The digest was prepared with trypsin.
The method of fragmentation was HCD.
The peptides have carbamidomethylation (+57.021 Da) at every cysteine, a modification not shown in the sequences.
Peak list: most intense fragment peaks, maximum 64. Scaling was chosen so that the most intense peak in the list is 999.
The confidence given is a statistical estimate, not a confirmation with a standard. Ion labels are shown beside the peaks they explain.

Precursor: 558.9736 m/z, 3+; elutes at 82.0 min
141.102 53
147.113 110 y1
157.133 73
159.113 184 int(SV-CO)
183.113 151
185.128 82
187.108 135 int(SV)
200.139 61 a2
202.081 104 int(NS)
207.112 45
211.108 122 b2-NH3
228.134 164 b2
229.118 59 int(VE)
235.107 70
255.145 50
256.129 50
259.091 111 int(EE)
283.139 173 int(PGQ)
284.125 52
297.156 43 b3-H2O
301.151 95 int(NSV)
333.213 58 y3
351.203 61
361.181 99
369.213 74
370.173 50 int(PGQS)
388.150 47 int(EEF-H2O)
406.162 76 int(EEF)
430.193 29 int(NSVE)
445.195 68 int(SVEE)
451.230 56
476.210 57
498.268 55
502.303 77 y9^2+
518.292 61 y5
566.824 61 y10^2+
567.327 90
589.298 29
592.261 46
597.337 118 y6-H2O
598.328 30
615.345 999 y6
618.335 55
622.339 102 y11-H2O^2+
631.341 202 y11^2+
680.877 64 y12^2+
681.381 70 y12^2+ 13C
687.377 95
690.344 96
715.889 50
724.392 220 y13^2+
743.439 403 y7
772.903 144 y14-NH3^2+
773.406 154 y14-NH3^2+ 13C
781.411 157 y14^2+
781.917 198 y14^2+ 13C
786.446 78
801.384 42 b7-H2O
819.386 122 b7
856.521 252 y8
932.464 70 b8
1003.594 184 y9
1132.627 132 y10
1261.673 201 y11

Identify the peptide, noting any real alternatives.
* INSVEEFIKPGQSVK: 0.99

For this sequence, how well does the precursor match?
The m/z should be 558.9736 in theory, so the error is +0.1 ppm.

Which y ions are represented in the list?
y1, y3, y5, y6, y7, y8, y9, y10, y11, y12, y13 and y14.

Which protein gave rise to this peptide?
Small ribosomal subunit protein bS1 (B9G79_13300, A0A1Z3NDI2, Bdellovibrio bacteriovorus), residues 494 to 508.